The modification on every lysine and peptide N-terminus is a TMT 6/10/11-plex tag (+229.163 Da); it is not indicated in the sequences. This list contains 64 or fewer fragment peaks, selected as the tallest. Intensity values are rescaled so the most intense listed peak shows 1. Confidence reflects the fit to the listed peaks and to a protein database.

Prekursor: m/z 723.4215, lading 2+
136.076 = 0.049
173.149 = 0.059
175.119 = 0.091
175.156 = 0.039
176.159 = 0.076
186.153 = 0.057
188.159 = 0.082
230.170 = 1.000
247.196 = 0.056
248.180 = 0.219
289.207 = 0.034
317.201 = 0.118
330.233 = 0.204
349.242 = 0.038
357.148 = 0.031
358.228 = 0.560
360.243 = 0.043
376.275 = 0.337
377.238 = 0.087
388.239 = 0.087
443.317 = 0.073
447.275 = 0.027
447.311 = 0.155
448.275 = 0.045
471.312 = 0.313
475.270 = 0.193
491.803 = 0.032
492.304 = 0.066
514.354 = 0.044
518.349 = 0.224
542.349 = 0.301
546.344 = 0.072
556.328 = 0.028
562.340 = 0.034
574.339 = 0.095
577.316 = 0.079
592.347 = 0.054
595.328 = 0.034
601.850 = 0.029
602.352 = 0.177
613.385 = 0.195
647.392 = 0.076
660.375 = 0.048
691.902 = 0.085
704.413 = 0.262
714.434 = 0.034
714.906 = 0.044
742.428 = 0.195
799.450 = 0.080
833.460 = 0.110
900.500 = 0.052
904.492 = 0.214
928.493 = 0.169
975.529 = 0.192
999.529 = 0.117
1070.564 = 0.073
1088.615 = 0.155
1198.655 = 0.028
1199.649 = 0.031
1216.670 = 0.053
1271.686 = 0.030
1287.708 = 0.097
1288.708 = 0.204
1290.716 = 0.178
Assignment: QLAAEGEAAK
How sure: confident, 99%
Other contenders: none
Modifications: only the fixed ones | Intensity explained: 64% | Cleavages seen: 9 of 9 | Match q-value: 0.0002 | Organism: Drosophila melanogaster | Order taken from the database: none
Identified fragments: 376.28: y1, 447.31: y2, 518.35: y3, 647.39: y4, 704.41: y5, 833.46: y6, 904.49: y7, 975.53: y8, 1088.62: y9, 358.23: b1, 471.31: b2, 542.35: b3, 613.39: b4, 742.43: b5, 799.45: b6, 928.49: b7, 999.53: b8, 1070.56: b9, 330.23: a1, 443.32: a2, 514.35: a3, 714.43: a5, 900.50: a7, 714.91: prec-NH3++, 230.17: tag ion

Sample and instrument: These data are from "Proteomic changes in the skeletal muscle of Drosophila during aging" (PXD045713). Sample: Drosophila melanogaster. The sample: run type: fraction series; strain: w1118; material: thorax (skeletal muscle), male; mixed conditions: age 1 week and 8 weeks; fraction: 10. The peptides result from digestion with trypsin. Which instrument and fragmentation? Orbitrap Fusion and HCD.